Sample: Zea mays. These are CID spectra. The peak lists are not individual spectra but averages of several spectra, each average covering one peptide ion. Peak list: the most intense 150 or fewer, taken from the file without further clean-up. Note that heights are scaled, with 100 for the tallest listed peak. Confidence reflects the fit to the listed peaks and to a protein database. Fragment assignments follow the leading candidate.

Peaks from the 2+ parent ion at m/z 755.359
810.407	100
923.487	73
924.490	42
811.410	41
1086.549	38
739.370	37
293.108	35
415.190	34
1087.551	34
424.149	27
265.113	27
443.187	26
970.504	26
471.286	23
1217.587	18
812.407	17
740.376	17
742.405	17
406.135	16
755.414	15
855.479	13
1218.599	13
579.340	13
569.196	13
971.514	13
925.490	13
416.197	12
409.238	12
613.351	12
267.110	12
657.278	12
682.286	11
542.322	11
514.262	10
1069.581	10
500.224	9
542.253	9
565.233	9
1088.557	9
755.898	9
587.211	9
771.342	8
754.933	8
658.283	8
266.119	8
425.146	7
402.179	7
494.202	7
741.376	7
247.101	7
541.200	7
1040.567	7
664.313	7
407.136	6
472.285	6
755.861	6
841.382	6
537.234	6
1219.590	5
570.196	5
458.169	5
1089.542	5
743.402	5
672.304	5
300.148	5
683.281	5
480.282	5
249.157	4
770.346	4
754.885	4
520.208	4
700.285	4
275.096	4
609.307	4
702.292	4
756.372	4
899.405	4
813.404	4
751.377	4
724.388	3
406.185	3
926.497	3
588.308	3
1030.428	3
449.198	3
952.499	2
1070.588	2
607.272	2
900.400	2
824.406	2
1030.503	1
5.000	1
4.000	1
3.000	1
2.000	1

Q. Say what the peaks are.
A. 265.113 a2, 266.119 a2 13C, 275.096 b2-H2O, 293.108 b2, 402.179 AC[+57.0215]VA internal, 406.135 b3-H2O, 407.136 b3-H2O 13C, 409.238 y3, 424.149 b3, 425.146 b3 13C, 458.169 YMY internal, 480.282 y4, 494.202 C[+57.0215]VAY internal, 569.196 b4-H2O, 570.196 b4-H2O 13C, 579.340 y5, 587.211 b4, 609.307 y10++, 672.304 a5, 682.286 b5-H2O, 683.281 b5-H2O 13C, 700.285 b5, 739.370 y6, 740.376 y6 13C, 741.376 y6 13C2, 771.342 b6, 810.407 y7, 811.410 y7 13C, 812.407 y7 13C2, 813.404 y7 13C3, 923.487 y8, 924.490 y8 13C, 925.490 y8 13C2, 926.497 y8 13C3, 1030.428 b8, 1086.549 y9, 1087.551 y9 13C, 1088.557 y9 13C2, 1089.542 y9 13C3, 1217.587 y10, 1218.599 y10 13C, 1219.590 y10 13C2

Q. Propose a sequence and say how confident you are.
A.
* EYMYLAC[+57.0215]VAYVK	0.99

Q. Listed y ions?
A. y3, y4, y5, y6, y7, y8, y9 and y10.

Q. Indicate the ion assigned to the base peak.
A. The ion y7 accounts for m/z 810.407: the last 7 residues (ACVAYVK), charge 1+.